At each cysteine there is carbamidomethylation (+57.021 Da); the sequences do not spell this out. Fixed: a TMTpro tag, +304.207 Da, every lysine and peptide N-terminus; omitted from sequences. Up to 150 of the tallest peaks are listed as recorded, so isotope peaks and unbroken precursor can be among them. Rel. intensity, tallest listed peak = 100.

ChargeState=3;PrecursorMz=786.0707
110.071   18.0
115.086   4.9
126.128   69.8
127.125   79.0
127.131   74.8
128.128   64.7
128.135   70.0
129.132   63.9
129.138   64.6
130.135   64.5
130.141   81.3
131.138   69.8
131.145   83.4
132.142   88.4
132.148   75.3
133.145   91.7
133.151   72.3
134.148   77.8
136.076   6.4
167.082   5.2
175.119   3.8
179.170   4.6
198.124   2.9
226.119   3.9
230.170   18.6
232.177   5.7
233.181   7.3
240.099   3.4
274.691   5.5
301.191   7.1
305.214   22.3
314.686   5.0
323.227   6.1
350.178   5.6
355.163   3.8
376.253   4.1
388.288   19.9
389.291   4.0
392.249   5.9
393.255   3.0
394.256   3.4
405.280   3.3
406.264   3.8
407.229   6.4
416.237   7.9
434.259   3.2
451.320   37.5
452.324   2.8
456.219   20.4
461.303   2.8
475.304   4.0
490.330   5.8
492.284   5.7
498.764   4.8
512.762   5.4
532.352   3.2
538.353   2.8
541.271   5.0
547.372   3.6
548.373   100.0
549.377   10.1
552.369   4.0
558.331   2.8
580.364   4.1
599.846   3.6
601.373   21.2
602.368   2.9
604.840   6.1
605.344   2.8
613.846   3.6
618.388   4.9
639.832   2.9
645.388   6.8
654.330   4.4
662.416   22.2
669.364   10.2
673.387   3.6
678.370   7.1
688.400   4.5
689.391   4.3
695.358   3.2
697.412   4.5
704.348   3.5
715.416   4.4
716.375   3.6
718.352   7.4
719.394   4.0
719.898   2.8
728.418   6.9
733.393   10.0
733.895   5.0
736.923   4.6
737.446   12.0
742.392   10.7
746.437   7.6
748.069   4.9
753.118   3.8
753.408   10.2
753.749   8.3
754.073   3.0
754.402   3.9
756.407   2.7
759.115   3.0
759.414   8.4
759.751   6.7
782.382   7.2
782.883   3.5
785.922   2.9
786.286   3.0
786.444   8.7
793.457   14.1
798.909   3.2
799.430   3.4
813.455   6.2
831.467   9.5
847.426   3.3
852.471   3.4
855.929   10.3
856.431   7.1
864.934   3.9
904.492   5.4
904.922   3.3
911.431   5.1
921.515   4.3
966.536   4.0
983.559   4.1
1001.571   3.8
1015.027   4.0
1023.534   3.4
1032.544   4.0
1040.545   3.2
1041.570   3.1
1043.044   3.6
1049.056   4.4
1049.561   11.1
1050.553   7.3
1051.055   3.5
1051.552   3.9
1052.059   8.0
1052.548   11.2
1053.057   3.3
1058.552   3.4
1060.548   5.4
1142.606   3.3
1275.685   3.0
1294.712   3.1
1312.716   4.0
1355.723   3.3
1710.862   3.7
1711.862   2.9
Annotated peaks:
y1+	451.320
y2+	548.373
y2++	274.691
y3+	662.416
y4+	793.457
y5+	921.515
b1+	376.253
b2+	532.352
b3++	350.178
b5+	911.431
b5++	456.219
b6++	512.762
b7++	541.271
b10++	718.352
b11++	782.382
b13++	904.922
y3-NH3+	645.388
y5-NH3+	904.492
y6-H2O+	1032.544
b3-H3PO4+	601.373
b3-H3PO4++	301.191
b5-H3PO4+	813.455
b5-H3PO4++	407.229
b7-H3PO4+	983.559
b7-H3PO4++	492.284
b9-H3PO4++	604.840
b10-H3PO4++	669.364
b11-H3PO4++	733.393
b12-H3PO4++	798.909
b13-H3PO4+	1710.862
b13-H3PO4++	855.929
prec-H3PO4+++	753.408
int PQ-CO	198.124
int PQ	226.119
int PQE	355.163
intact tag	305.214
tag reporter	126.128
tag reporter	127.125
tag reporter	127.131
tag reporter	128.128
tag reporter	128.135
tag reporter	129.132
tag reporter	129.138
tag reporter	130.135
tag reporter	130.141
tag reporter	131.138
tag reporter	131.145
tag reporter	132.142
tag reporter	132.148
tag reporter	133.145
tag reporter	133.151
tag reporter	134.148
y1+ 13C	452.324
y2+ 13C	549.377
b9-H3PO4++ 13C	605.344
b11-H3PO4++ 13C	733.895
prec-H3PO4+++ 13C	753.749
b11++ 13C	782.883
b13-H3PO4++ 13C	856.431
b13-H3PO4+ 13C	1711.862
Putative IDs:
1) ARS[+79.9663]PDLGPQEQMNPK (99%)
Elemental formula: C85[13C]14H165N24[15N]4O33PS | Precursor error: -0.0 ppm | Bonds covered: 11 of 14 | Species: Homo sapiens | Precursor neutral mass: 2355.190 Da

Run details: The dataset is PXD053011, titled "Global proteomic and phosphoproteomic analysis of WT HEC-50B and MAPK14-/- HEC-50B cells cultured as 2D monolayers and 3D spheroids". The sample was prepared from Homo sapiens. Sample conditions: strain: HEC-50B; material: cells; time: 12 days culture; extract: phosphopeptides (Fe-NTA enrichment); mixed conditions: wild type and MAPK14 knockout, 2D monolayer and 3D spheroid; fraction: 2. The proteins underwent trypsin digestion. Acquired on Orbitrap Exploris 480 with HCD.